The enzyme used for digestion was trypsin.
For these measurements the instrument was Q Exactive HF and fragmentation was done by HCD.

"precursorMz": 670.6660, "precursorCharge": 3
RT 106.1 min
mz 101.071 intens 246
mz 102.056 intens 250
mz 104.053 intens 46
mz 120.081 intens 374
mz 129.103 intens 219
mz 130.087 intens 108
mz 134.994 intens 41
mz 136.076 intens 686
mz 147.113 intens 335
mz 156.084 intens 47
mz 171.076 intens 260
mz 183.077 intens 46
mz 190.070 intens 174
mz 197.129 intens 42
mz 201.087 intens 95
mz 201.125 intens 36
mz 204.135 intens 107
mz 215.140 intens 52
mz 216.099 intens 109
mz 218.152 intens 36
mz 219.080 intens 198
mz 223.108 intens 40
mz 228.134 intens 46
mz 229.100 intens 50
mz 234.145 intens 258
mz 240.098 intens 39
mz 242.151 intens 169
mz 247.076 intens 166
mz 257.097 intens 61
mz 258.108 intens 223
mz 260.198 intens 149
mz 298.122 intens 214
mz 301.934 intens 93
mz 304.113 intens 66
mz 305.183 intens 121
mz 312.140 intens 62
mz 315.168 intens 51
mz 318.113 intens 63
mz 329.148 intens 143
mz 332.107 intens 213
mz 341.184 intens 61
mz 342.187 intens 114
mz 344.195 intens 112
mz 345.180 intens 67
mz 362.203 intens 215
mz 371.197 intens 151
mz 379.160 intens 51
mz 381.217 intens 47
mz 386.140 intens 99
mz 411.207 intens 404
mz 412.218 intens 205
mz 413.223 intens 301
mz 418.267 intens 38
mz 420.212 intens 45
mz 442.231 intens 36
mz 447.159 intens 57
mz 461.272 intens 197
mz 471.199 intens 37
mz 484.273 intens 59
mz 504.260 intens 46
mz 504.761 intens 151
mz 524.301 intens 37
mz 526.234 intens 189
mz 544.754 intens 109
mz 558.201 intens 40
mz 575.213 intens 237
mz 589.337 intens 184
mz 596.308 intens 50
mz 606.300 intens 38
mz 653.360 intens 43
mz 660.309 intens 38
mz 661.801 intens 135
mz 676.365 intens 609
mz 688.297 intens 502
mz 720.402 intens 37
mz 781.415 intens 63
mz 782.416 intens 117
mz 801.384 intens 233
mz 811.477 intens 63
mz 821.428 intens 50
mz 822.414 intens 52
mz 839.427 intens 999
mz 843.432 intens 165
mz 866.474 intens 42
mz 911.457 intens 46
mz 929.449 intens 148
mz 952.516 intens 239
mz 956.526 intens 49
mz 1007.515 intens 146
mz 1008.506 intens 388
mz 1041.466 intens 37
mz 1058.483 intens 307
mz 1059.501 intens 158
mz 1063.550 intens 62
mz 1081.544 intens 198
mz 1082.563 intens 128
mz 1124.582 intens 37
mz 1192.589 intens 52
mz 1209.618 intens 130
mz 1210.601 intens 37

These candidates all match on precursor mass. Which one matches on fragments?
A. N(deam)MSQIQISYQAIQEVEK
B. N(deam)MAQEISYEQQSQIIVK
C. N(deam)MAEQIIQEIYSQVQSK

Answer: C
The number of matched b and y ions is 3 for A, 5 for B and 20 for C.

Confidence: firm
Fragment assignments:
- 101.071: Imm-Q
- 102.056: Imm-E
- 104.053: Imm-M
- 129.103: y1-H2O
- 130.087: y1-NH3
- 136.076: Imm-Y
- 147.113: y1
- 183.077: internal AE-H2O
- 201.087: internal AE
- 216.099: internal SQ
- 219.080: a2
- 228.134: internal QV
- 234.145: y2
- 240.098: internal EQ-H2O
- 242.151: internal QI
- 247.076: b2
- 258.108: internal EQ
- 315.168: internal SQV
- 318.113: b3
- 329.148: internal AEQ
- 344.195: y3-H2O
- 345.180: y3-NH3
- 362.203: y3
- 379.160: internal YSQ
- 411.207: y7-H2O(2+)
- 420.212: y7(2+)
- 442.231: internal AEQI
- 447.159: b4
- 461.272: y4
- 575.213: b5
- 589.337: y5
- 596.308: y10-H2O(2+)
- 676.365: y6
- 688.297: b6
- 782.416: y13(2+)
- 801.384: b7
- 821.428: y7-H2O
- 839.427: y7
- 929.449: b8
- 952.516: y8
- 1041.466: b9-NH3
- 1058.483: b9
- 1063.550: y9-H2O
- 1081.544: y9
- 1192.589: y10-NH3
- 1209.618: y10